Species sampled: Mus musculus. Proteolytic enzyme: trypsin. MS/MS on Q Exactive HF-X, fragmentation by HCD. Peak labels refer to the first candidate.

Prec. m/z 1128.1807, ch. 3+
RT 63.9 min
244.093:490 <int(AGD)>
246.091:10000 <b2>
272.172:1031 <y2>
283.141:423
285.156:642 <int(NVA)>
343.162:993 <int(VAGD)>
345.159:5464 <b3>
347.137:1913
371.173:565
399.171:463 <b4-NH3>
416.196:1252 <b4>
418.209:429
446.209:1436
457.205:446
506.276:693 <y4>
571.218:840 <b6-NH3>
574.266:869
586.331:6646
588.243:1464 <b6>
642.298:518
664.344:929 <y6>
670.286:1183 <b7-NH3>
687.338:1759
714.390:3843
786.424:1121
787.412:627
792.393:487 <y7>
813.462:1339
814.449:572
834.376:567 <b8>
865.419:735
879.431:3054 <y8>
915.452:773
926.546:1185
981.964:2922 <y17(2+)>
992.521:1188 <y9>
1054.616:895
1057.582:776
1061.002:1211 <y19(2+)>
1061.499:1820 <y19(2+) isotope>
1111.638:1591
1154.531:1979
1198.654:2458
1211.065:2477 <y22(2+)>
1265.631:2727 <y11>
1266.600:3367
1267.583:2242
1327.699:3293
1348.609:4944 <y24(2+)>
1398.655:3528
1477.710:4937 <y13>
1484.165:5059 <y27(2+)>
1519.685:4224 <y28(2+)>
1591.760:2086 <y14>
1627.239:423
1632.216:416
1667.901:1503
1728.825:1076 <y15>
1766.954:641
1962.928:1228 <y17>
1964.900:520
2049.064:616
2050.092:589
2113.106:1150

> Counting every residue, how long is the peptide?
31 amino acid residues.

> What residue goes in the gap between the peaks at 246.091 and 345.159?
The residue matching the gap of 99.068 is valine (V), residue mass 99.068.

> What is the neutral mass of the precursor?
Applying (m/z − 1.00728) × 3 yields 3381.520 Da.

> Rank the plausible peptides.
MNVAGDVFQNGESAPHHNPDSWISQSASFPR
Confidence: 0.99

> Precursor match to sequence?
Theoretical m/z = 1128.1813, thus error = -0.6 ppm.

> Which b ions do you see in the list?
b2, b3, b4, b6 and b8.

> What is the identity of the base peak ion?
m/z 246.091 is labelled b2, which refers to the first 2 residues (MN), charge 1+.